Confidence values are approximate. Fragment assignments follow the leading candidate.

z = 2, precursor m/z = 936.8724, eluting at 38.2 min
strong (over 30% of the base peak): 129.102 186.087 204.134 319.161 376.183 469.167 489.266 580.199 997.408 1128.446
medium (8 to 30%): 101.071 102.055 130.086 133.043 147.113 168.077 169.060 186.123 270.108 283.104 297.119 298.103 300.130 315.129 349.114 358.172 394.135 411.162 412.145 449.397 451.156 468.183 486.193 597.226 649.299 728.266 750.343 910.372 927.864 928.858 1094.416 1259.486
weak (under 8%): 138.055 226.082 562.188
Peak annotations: 101.071 a_1 | 102.055 immonium E | 129.102 y_1-H2O | 130.086 y_1-NH3 | 133.043 immonium C(cam) | 147.113 y_1 | 168.077 b_2-H2O | 169.060 b_2-NH3 | 186.087 b_2 | 186.123 y_2-H2O | 204.134 y_2 | 297.119 b_3-H2O | 298.103 b_3-NH3 | 300.130 int(NGQ) | 315.129 b_3 | 319.161 y_3 | 349.114 int(SC[Carbamidomethyl]T) | 358.172 y_4-H2O | 376.183 y_4 | 411.162 b_4-H2O | 412.145 b_4-NH3 | 468.183 b_5-H2O | 469.167 b_5-NH3 | 486.193 b_5 | 489.266 y_5 | 597.226 b_6-NH3 | 649.299 y_6 | 728.266 b_7-NH3 | 750.343 y_7 | 910.372 y_8 | 927.864 parent-H2O(2+) | 997.408 y_9 | 1128.446 y_10 | 1259.486 y_11
Rank 1: QGENGQMMSC[Carbamidomethyl]TC[Carbamidomethyl]LGN[Deamidated]GK (0.99)
Mods: carbamidomethylation on C10, carbamidomethylation on C12 and deamidation on N15; Theoretical neutral mass: 1871.7270 Da; Matched intensity: 85%; From protein: Fibronectin (FN1, Q28377); Organism: Equus caballus; Observed mass: 1871.730 Da; Order taken from the database: Q1-G2, N4-G5

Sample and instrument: organism=Equus caballus. The protein sample was treated with trypsin for digestion. Instrument = Q Exactive.